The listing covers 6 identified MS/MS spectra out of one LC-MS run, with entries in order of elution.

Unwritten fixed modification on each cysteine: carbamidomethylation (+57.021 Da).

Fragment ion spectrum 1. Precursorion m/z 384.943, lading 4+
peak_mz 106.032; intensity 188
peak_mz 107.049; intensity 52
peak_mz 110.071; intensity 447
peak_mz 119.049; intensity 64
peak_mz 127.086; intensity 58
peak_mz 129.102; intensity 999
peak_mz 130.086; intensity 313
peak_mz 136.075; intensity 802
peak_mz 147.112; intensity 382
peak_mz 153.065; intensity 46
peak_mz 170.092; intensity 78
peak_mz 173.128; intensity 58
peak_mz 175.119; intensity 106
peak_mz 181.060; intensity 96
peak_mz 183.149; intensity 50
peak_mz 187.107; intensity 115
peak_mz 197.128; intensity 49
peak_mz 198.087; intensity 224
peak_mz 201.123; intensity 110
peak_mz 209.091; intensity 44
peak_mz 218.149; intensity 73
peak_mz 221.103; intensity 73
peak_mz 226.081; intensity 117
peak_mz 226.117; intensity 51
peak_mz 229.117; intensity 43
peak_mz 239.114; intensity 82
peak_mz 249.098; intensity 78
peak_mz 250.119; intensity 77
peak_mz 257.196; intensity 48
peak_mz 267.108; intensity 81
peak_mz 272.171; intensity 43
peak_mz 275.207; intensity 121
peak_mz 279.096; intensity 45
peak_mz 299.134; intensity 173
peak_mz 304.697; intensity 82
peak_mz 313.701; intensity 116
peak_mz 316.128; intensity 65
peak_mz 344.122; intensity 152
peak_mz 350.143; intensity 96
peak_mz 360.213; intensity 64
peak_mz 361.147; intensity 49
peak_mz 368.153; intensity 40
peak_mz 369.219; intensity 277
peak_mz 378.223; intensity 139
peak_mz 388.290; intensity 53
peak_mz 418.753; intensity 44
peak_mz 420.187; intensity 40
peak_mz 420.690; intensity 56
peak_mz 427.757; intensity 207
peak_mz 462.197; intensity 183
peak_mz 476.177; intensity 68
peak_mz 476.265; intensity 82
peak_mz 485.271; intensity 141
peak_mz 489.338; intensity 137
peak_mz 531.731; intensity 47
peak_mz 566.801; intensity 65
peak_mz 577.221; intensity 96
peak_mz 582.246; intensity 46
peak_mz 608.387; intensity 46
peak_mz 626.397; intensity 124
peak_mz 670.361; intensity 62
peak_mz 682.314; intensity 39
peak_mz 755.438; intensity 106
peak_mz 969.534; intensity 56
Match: (+42.01)-M(+15.99)TNYDVEHTIKK
Estimated confidence: highly likely
Residues whose order the peaks leave open: M1-N3
Explained peaks: 147.112 = y1 +K, 275.207 = y2 +K, 388.290 = y3 +I, 489.338 = y4 +T, 626.397 = y5 +H, 313.701 = y5²⁺, 755.438 = y6 +E, 378.223 = y6²⁺, 427.757 = y7²⁺ +V, 969.534 = y8 +D, 485.271 = y8²⁺, 566.801 = y9²⁺ +Y, 129.102 = y1-H2O, 130.086 = y1-NH3, 257.196 = y2-H2O, 608.387 = y5-H2O, 304.697 = y5-H2O²⁺, 369.219 = y6-H2O²⁺, 418.753 = y7-H2O²⁺, 476.265 = y8-H2O²⁺, 201.123 = int. VE-CO, 221.103 = int. HT-H2O, 229.117 = int. VE, 239.114 = int. HT, 249.098 = int. EH-H2O, 267.108 = int. EH, 279.096 = int. YD, 350.143 = int. EHT-H2O, 368.153 = int. EHT, 110.071 = imm(H), 136.075 = imm(Y)

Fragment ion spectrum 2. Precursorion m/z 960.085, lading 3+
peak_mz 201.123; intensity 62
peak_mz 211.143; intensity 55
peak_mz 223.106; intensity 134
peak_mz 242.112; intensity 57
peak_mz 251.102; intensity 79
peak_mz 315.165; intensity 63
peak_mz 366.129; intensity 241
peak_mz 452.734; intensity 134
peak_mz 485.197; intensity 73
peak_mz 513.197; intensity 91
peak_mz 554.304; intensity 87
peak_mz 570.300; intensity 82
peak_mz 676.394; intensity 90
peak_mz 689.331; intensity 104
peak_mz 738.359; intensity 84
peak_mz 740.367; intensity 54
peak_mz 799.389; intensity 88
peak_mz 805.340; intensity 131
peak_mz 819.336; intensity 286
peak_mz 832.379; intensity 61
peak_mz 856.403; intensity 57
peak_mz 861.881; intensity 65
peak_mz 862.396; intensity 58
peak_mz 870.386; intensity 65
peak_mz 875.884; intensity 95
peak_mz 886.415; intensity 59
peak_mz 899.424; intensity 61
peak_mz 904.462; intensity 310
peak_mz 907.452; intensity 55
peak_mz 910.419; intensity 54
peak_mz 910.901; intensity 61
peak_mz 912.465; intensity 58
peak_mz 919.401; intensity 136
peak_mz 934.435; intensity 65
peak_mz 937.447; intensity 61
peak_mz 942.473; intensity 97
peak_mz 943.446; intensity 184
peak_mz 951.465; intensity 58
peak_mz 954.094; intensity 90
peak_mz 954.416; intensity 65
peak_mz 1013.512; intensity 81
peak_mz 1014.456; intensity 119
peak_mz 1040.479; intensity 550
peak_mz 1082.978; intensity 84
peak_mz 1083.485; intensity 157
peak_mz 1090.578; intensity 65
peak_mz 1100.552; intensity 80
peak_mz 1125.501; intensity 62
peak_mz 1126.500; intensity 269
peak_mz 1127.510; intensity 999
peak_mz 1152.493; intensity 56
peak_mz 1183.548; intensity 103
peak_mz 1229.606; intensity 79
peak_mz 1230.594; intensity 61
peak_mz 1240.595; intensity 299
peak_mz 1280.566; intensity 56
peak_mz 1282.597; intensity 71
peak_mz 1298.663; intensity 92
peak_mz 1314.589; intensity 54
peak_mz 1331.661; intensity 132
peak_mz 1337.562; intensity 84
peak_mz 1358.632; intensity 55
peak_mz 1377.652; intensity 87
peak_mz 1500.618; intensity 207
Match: SYDFISHCAAQGYHISPSSSSLFCR picked at isotope +1
Estimated confidence: highly likely
Residues whose order the peaks leave open: S1-Y2, A9-G12, P17-S18, S19-R25
Explained peaks: 856.403 = y7, 1040.479 = y9 +PS, 1127.510 = y10 +S, 1240.595 = y11 +I, 1377.652 = y12 +H, 689.331 = y12²⁺, 934.435 = y17²⁺, 1014.456 = y18²⁺ +C, 1082.978 = y19²⁺ +H, 1126.500 = y20²⁺ +S, 251.102 = b2 +SY, 366.129 = b3 +D, 513.197 = b4 +F, 1337.562 = b12, 1500.618 = b13 +Y, 819.336 = b14²⁺ +H, 875.884 = b15²⁺ +I, 919.401 = b16²⁺ +S, 223.106 = a2, 954.094 = precursor-NH3³⁺, 201.123 = int. IS, 1083.485 = y19²⁺+i

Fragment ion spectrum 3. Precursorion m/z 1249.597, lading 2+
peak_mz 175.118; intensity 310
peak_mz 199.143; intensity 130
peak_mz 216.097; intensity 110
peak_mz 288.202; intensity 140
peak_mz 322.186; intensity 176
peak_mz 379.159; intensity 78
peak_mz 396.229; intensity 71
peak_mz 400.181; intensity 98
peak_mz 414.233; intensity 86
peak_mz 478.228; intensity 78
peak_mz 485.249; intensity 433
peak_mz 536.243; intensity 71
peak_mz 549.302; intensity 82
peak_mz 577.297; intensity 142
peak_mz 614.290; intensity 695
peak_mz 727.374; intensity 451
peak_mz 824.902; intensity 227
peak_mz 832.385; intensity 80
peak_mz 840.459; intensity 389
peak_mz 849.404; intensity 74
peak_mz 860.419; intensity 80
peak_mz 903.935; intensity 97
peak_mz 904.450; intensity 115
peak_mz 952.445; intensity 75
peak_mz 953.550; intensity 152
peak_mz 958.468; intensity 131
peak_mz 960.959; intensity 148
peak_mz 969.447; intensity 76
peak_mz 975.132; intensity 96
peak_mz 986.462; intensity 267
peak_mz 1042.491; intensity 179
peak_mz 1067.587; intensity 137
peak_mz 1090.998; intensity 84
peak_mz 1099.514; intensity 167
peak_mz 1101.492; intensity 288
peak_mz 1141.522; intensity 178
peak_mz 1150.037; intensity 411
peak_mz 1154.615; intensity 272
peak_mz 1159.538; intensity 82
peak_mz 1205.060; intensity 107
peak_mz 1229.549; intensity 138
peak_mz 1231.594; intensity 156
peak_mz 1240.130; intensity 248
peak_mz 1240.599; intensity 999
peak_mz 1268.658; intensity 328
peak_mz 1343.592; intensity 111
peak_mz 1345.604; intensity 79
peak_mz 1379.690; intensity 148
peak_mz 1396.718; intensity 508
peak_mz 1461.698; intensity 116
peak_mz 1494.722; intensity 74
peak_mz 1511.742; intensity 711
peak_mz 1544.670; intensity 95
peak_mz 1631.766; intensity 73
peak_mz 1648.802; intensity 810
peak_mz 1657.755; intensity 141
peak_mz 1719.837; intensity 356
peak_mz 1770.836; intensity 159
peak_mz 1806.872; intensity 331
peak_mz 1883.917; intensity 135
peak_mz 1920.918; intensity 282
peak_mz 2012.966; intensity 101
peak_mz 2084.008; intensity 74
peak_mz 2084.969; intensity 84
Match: VVTNYNSAHDQNSNLLIEYFR picked at isotope +1
Estimated confidence: highly likely
Residues whose order the peaks leave open: none
Explained peaks: 175.118 = y1 +R, 322.186 = y2 +F, 485.249 = y3 +Y, 614.290 = y4 +E, 727.374 = y5 +I, 840.459 = y6 +L, 953.550 = y7 +L, 1067.587 = y8 +N, 1154.615 = y9 +S, 1268.658 = y10 +N, 1396.718 = y11 +Q, 1511.742 = y12 +D, 1648.802 = y13 +H, 824.902 = y13²⁺, 1719.837 = y14 +A, 860.419 = y14²⁺, 1806.872 = y15 +S, 903.935 = y15²⁺, 1920.918 = y16 +N, 960.959 = y16²⁺, 1042.491 = y17²⁺ +Y, 1099.514 = y18²⁺ +N, 1150.037 = y19²⁺ +T, 199.143 = b2 +VV, 414.233 = b4 +TN, 577.297 = b5 +Y, 849.404 = b8 +NSA, 986.462 = b9 +H, 1101.492 = b10 +D, 1229.549 = b11 +Q, 1343.592 = b12 +N, 1544.670 = b14 +SN, 1657.755 = b15 +L, 1770.836 = b16 +L, 1883.917 = b17 +I, 2012.966 = b18 +E, 1379.690 = y11-NH3, 1494.722 = y12-NH3, 1631.766 = y13-NH3, 952.445 = y16-NH3²⁺, 1090.998 = y18-NH3²⁺, 1141.522 = y19-NH3²⁺, 832.385 = b8-NH3, 969.447 = b9-NH3, 549.302 = a5, 958.468 = a9, 1240.599 = precursor-NH3²⁺, 216.097 = int. TN, 379.159 = int. TNY, 478.228 = int. VTNY

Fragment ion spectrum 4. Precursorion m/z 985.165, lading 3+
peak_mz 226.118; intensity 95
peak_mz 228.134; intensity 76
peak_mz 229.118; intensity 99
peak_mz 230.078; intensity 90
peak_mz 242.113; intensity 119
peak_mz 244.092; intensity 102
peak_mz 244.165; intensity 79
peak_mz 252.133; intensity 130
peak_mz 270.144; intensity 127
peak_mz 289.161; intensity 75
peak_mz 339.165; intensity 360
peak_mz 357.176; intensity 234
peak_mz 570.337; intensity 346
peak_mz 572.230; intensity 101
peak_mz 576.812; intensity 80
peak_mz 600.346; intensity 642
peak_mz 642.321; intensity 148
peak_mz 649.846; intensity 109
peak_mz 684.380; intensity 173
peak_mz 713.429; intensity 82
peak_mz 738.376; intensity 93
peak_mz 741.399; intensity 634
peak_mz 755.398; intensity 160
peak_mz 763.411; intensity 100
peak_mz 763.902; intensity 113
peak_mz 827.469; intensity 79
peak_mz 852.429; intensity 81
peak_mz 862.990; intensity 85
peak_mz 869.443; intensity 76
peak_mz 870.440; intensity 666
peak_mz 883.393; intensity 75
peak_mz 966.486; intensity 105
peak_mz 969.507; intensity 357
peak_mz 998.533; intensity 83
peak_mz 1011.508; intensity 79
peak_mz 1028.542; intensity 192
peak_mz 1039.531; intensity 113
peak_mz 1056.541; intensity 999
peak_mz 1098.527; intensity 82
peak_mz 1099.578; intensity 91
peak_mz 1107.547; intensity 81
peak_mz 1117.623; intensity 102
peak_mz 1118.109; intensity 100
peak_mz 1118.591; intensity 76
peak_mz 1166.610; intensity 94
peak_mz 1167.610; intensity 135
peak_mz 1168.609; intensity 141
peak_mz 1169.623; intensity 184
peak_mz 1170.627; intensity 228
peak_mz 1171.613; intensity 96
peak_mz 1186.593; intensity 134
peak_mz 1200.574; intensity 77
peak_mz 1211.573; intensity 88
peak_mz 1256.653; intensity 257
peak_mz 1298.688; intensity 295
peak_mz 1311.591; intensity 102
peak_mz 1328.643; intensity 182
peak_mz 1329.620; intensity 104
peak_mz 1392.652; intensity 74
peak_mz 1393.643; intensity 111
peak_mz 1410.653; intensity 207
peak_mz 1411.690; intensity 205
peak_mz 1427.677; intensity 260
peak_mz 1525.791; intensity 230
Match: LDLWNLNNDTEVPTASISVEGNPALNR picked at isotope +1
Estimated confidence: highly likely
Residues whose order the peaks leave open: L1-D2, L3-N5, N8-D9, T10-V12, P13-A15, P23-L25, N26-R27
Explained peaks: 289.161 = y2 +NR, 570.337 = y5 +PAL, 684.380 = y6 +N, 741.399 = y7 +G, 870.440 = y8 +E, 969.507 = y9 +V, 1056.541 = y10 +S, 1169.623 = y11 +I, 1256.653 = y12 +S, 1525.791 = y15 +PTA, 229.118 = b2 +LD, 642.321 = b5 +LWN, 755.398 = b6 +L, 869.443 = b7 +N, 1098.527 = b9 +ND, 1427.677 = b12 +TEV, 738.376 = b6-NH3, 852.429 = b7-NH3, 1311.591 = b11-NH3, 1410.653 = b12-NH3, 228.134 = int. NL, 230.078 = int. ND, 252.133 = int. PTA-H2O, 270.144 = int. PTA, 357.176 = int. PTAS, 1170.627 = y11+i

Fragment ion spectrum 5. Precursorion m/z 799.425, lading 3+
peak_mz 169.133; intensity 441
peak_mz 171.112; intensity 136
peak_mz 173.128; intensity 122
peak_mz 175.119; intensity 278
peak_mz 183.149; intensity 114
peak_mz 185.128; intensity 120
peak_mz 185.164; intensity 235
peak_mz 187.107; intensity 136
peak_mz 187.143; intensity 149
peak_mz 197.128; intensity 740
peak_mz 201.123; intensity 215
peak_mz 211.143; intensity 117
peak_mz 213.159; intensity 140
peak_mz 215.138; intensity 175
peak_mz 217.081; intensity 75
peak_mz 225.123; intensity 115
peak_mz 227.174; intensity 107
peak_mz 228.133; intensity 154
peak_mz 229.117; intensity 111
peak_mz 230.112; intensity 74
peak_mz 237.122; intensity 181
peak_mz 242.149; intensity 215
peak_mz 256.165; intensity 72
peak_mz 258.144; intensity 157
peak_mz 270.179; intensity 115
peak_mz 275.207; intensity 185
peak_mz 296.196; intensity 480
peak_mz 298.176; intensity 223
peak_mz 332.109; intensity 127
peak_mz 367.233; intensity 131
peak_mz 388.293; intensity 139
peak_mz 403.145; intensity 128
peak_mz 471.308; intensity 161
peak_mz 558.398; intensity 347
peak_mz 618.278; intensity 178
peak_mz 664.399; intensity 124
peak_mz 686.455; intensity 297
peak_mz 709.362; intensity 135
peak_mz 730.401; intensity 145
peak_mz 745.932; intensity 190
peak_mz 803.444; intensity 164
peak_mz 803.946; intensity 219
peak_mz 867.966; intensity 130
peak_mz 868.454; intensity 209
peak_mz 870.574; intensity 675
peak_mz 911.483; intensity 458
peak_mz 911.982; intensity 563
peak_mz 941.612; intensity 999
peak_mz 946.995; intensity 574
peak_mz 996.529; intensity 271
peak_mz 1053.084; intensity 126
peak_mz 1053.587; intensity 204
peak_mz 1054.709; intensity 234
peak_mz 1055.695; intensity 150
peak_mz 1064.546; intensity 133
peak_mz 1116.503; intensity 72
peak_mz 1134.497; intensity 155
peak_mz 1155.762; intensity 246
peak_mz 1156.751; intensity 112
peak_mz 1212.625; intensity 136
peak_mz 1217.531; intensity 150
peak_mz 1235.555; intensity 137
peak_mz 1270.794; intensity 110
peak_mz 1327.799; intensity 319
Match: (+43.01)-M(+15.99)TLVASEDYGDTLAAIQGLLKK
Estimated confidence: highly likely
Residues whose order the peaks leave open: M1-T2, G10-D11, A15-I16, G18-L19
Explained peaks: 275.207 = y2 +KK, 388.293 = y3 +L, 558.398 = y5 +GL, 686.455 = y6 +Q, 870.574 = y8 +AI, 941.612 = y9 +A, 471.308 = y9²⁺, 1054.709 = y10 +L, 1155.762 = y11 +T, 1327.799 = y13 +GD, 664.399 = y13²⁺, 745.932 = y14²⁺ +Y, 803.444 = y15²⁺ +D, 867.966 = y16²⁺ +E, 911.483 = y17²⁺ +S, 946.995 = y18²⁺ +A, 996.529 = y19²⁺ +V, 1053.084 = y20²⁺ +L, 171.112 = int. VA, 185.128 = int. LA, 185.164 = int. LV-CO, 187.143 = int. TL-CO, 197.128 = int. TL-H2O, 213.159 = int. LV, 215.138 = int. TL, 217.081 = int. SE, 227.174 = int. LL, 242.149 = int. IQ, 256.165 = int. LAA, 258.144 = int. VAS, 332.109 = int. SED, 403.145 = int. ASED, 803.946 = y15²⁺+i, 911.982 = y17²⁺+i, 1053.587 = y20²⁺+i

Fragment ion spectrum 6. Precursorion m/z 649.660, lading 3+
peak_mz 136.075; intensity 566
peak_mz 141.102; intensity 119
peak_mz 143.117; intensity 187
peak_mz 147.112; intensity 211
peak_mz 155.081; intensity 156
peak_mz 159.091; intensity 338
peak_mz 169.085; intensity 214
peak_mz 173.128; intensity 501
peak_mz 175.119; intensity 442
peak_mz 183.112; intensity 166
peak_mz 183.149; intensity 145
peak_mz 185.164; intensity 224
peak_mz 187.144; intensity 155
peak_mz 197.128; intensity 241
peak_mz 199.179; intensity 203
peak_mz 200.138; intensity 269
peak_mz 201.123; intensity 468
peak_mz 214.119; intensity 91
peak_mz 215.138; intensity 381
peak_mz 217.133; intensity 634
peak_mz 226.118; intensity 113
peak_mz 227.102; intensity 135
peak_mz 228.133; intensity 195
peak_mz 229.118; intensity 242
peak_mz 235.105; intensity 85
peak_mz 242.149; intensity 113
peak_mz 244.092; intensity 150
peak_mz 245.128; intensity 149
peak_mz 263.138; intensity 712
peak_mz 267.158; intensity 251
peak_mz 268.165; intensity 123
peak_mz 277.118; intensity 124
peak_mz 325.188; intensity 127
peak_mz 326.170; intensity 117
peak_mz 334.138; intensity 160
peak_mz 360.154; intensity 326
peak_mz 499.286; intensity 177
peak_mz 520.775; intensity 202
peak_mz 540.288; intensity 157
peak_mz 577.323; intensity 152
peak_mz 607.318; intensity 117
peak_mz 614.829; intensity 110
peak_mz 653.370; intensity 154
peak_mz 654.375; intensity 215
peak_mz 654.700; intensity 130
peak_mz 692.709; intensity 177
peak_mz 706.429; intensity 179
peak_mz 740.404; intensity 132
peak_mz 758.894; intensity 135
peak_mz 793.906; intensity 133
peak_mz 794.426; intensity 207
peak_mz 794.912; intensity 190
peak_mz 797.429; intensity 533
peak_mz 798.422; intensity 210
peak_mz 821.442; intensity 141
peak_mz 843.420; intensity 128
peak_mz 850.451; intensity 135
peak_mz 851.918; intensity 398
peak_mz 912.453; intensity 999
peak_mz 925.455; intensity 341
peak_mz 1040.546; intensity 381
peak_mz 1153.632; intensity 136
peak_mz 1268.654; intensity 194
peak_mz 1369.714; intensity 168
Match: PFDAFTDLKN(+0.98)GSLFAFR
Estimated confidence: almost certain
Residues whose order the peaks leave open: F14-F16
Explained peaks: 175.119 = y1 +R, 540.288 = y4 +FAF, 653.370 = y5 +L, 740.404 = y6 +S, 797.429 = y7 +G, 912.453 = y8 +N(+0.98), 1040.546 = y9 +K, 520.775 = y9²⁺, 1153.632 = y10 +L, 577.323 = y10²⁺, 1268.654 = y11 +D, 1369.714 = y12 +T, 758.894 = y13²⁺ +F, 794.426 = y14²⁺ +A, 851.918 = y15²⁺ +D, 925.455 = y16²⁺ +F, 245.128 = b2 +PF, 360.154 = b3 +D, 843.420 = y15-NH3²⁺, 217.133 = a2, 334.138 = int. FDA

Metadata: Sampled organism(s): Homo sapiens. Sample conditions: material: lung tissue; clinical group: lung adenocarcinoma tumor; method: nanoLC-MS/MS, Q Exactive Plus, data-dependent, label-free. For digestion, trypsin was used. Fragmented by HCD.